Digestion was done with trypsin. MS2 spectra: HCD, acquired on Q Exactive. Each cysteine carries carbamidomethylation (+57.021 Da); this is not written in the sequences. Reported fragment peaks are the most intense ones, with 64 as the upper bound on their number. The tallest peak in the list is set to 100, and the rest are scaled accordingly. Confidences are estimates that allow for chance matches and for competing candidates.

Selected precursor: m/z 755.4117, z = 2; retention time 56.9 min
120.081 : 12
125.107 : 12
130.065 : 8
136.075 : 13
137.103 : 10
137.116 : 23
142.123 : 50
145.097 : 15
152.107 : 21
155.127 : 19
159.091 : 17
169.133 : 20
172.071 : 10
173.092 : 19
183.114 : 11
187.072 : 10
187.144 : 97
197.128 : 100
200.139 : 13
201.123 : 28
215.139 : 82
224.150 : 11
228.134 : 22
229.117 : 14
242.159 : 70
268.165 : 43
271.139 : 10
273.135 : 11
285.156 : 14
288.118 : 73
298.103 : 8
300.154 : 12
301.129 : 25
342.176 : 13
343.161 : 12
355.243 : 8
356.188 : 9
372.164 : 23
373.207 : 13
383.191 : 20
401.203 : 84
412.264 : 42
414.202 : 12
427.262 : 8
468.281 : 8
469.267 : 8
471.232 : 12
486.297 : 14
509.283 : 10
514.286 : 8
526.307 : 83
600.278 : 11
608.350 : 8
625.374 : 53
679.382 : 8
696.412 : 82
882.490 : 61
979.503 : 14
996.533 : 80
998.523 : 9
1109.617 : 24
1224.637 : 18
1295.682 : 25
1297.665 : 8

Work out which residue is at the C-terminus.
The residue is lysine (K).

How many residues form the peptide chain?
It contains 14 residues.

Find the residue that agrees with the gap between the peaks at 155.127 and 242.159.
The residue mass of serine (S) is 87.032, which matches the gap of 87.032.

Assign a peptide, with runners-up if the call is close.
LTADINWAVNGISK(+8)
ID confidence: 0.99

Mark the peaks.
y_1-H2O: 137.116
int TA-CO: 145.097
y_1: 155.127
immonium W: 159.091
int NG: 172.071
int TA: 173.092
int IS-H2O: 183.114
int AD: 187.072
a_2: 187.144
b_2-H2O: 197.128
int IN-CO: 200.139
int IS: 201.123
b_2: 215.139
y_2-H2O: 224.150
int IN: 228.134
int DI: 229.117
y_2: 242.159
b_3-H2O: 268.165
int VNG: 271.139
int NW-CO: 273.135
int AVN: 285.156
int TAD: 288.118
int ADI: 300.154
int NW: 301.129
int AVNG: 342.176
int DIN: 343.161
y_3: 355.243
int NWA: 372.164
a_4: 373.207
b_4-H2O: 383.191
b_4: 401.203
y_4: 412.264
int NWAV: 471.232
y_5-NH3: 509.283
b_5: 514.286
y_5: 526.307
y_6-NH3: 608.350
y_6: 625.374
y_7-NH3: 679.382
y_7: 696.412
y_8: 882.490
y_9-NH3: 979.503
y_9: 996.533
y_10: 1109.617
y_11: 1224.637
y_12: 1295.682

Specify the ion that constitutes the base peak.
m/z: 197.128 | Ion: b_2-H2O | Description: the first 2 residues (LT), charge 1+ after loss of water

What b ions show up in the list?
b2, b4 and b5.

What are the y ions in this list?
y1, y2, y3, y4, y5, y6, y7, y8, y9, y10, y11 and y12.

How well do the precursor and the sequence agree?
Theoretical m/z = 755.4112, thus error = +0.7 ppm.